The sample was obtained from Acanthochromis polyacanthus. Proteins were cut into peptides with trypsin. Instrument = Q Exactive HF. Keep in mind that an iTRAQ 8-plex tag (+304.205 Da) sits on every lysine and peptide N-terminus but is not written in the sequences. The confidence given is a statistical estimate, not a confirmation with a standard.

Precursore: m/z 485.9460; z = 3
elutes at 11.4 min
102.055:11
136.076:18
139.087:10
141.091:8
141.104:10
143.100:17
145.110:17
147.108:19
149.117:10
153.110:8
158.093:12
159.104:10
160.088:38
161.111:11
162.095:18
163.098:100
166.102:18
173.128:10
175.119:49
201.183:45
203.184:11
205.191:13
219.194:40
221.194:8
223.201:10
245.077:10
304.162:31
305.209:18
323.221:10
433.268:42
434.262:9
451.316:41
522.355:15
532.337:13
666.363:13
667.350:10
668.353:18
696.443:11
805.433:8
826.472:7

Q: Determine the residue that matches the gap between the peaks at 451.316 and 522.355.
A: Here the gap is 71.039, a match for alanine (A) with its residue mass of 71.037.

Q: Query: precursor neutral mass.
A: 1454.816 Da, where the mass equals 3 times (m/z − 1.00728).

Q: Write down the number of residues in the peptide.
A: Residues: 8.

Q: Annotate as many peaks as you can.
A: 451.32 = y1 +K, 522.36 = y2 +A, 433.27 = b1 +Q, 532.34 = b2 +V, 805.43 = b5 +SAD, 102.06 = immonium E, 305.21 = whole tag

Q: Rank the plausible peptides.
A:
1. QVSADEAK: 99%

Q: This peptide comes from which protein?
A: small monomeric GTPase (A0A3Q1F6N8), residues 136 to 143.

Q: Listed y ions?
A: y1 and y2.

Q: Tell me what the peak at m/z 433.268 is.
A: m/z 433.268 is identified as b1, representing the first residue (Q), charge 1+.